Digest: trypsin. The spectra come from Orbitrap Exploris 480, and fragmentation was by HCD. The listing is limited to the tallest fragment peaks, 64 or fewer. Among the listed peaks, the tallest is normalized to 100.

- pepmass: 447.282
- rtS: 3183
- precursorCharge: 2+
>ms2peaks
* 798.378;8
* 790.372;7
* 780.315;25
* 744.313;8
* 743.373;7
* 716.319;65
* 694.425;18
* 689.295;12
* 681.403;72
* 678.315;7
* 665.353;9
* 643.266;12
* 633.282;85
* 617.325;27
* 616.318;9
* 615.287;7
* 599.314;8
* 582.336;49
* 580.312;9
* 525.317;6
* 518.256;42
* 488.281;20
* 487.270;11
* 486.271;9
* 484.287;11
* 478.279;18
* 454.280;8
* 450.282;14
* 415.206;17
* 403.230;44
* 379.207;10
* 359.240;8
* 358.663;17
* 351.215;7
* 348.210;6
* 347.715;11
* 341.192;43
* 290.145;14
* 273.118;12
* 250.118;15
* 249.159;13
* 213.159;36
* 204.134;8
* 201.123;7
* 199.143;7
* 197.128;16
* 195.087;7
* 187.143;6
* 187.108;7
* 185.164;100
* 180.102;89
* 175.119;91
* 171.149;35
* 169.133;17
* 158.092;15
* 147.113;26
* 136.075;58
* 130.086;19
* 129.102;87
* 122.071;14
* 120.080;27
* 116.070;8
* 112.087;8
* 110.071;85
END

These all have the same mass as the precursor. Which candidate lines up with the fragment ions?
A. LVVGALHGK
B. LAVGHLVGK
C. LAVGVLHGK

A. Matching the b and y ions to the spectrum gives 8 for A, 3 for B and 4 for C.

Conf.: firm
Peak labels:
185.164,a2
129.102,y1-H2O
110.071,immonium H
681.403,y7
582.336,y6
341.192,y3
213.159,b2
147.113,y1
130.086,y1-NH3
379.207,internal GALH
454.280,y4
204.134,y2
187.108,y2-NH3
525.317,y5